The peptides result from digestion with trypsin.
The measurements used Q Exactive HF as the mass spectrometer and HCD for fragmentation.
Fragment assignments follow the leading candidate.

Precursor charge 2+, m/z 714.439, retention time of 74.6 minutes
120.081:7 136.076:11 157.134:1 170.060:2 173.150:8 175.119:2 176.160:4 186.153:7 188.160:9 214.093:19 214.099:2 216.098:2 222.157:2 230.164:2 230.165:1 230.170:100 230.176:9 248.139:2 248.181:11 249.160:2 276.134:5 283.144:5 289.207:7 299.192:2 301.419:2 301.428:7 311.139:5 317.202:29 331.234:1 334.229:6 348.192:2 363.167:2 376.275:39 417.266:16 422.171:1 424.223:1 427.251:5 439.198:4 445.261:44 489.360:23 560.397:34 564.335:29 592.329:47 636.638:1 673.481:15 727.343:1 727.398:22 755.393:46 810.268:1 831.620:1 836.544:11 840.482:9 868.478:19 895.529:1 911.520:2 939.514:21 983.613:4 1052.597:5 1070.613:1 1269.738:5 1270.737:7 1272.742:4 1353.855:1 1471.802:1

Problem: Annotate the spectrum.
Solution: 376.275 -> y1 +K[TMT6plex], 489.360 -> y2 +L, 560.397 -> y3 +A, 673.481 -> y4 +I, 836.544 -> y5 +Y, 983.613 -> y6 +F, 317.202 -> b1 +[TMT6plex]-S, 445.261 -> b2 +Q, 592.329 -> b3 +F, 755.393 -> b4 +Y, 868.478 -> b5 +I, 939.514 -> b6 +A, 1052.597 -> b7 +L, 427.251 -> b2-H2O, 289.207 -> a1, 417.266 -> a2, 564.335 -> a3, 727.398 -> a4, 840.482 -> a5, 911.520 -> a6, 248.139 -> internal QF-CO, 276.134 -> internal QF, 283.144 -> internal FY-CO, 311.139 -> internal FY, 348.192 -> internal YIA, 424.223 -> internal FYI, 439.198 -> internal QFY, 120.081 -> imm. F, 136.076 -> imm. Y, 230.170 -> intact tag

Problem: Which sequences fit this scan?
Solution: [TMT6plex]-SQFYIALK[TMT6plex]
P(correct): 99%
Lower-ranked matches: none found

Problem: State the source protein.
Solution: RalBP1-associated Eps domain-containing protein 1 (Reps1, O54916), residues 67 to 74.